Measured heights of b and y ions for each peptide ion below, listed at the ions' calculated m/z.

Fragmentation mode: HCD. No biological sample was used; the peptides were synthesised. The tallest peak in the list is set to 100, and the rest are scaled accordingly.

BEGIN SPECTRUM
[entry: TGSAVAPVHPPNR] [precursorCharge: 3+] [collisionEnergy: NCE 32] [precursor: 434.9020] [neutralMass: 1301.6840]
159.08: 73% (b2)
175.12: 9% (y1)
193.61: 1% (y3^2)
242.14: 21% (y4^2)
246.11: 15% (b3)
310.67: 36% (y5^2)
317.15: 5% (b4)
360.20: 5% (y6^2)
386.21: 13% (y3)
408.73: 73% (y7^2)
416.21: 4% (b5)
444.25: 65% (y8^2)
483.27: 100% (y4)
487.25: 1% (b6)
493.78: 23% (y9^2)
529.30: 12% (y10^2)
564.79: 1% (b12^2)
572.81: 10% (y11^2)
584.30: 1% (b7)
601.33: 4% (y12^2)
620.33: 20% (y5)
683.37: 1% (b8)
719.39: 8% (y6)
816.45: 43% (y7)
887.48: 15% (y8)
986.55: 2% (y9)
END SPECTRUM

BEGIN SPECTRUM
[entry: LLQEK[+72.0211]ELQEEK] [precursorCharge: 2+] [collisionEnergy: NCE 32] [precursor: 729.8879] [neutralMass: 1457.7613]
147.11: 54% (y1)
227.18: 73% (b2)
276.16: 35% (y2)
355.23: 35% (b3)
405.20: 44% (y3)
484.28: 19% (b4)
488.25: 17% (y7^2)
527.79: 1% (b8^2)
533.26: 58% (y4)
616.80: 22% (y9^2)
646.34: 53% (y5)
673.35: 4% (y10^2)
684.39: 5% (b5)
775.38: 77% (y6)
813.44: 8% (b6)
926.52: 6% (b7)
975.50: 86% (y7)
1104.54: 100% (y8)
1183.62: 2% (b9)
1232.60: 56% (y9)
1312.66: 1% (b10)
1345.68: 4% (y10)
END SPECTRUM

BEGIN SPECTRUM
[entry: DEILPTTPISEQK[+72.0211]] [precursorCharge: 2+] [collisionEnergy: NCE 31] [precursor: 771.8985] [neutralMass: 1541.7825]
219.13: 1% (y1)
245.08: 100% (b2)
358.16: 76% (b3)
437.73: 2% (y7^2)
471.24: 7% (b4)
476.24: 4% (y3)
536.78: 18% (y9^2)
563.27: 15% (y4)
568.30: 1% (b5)
593.32: 4% (y10^2)
649.86: 1% (y11^2)
676.35: 1% (y5)
714.39: 1% (y12^2)
770.39: 1% (b7)
773.40: 53% (y6)
867.45: 5% (b8)
874.45: 12% (y7)
975.50: 6% (y8)
1072.55: 76% (y9)
1185.64: 7% (y10)
1298.72: 1% (y11)
END SPECTRUM

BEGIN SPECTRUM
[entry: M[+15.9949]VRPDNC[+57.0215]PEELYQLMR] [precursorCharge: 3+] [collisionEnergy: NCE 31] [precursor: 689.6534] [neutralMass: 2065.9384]
175.12: 47% (y1)
247.11: 15% (b2)
306.16: 33% (y2)
355.69: 5% (y5^2)
365.17: 30% (b6^2)
403.21: 22% (b3)
419.24: 39% (y3)
547.30: 60% (y4)
589.80: 36% (y9^2)
615.29: 36% (b5)
669.81: 1% (y10^2)
710.37: 100% (y5)
726.83: 2% (y11^2)
729.33: 56% (b6)
823.45: 61% (y6)
952.49: 85% (y7)
986.42: 3% (b8)
1081.53: 54% (y8)
1178.59: 60% (y9)
END SPECTRUM

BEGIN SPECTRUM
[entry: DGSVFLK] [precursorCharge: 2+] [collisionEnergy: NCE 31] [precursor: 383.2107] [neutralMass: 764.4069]
147.11: 100% (y1)
173.06: 51% (b2)
253.67: 4% (y4^2)
260.09: 15% (b3)
260.20: 56% (y2)
297.19: 6% (y5^2)
325.70: 2% (y6^2)
359.16: 6% (b4)
407.27: 94% (y3)
506.22: 2% (b5)
506.33: 61% (y4)
593.37: 54% (y5)
619.31: 1% (b6)
650.39: 29% (y6)
END SPECTRUM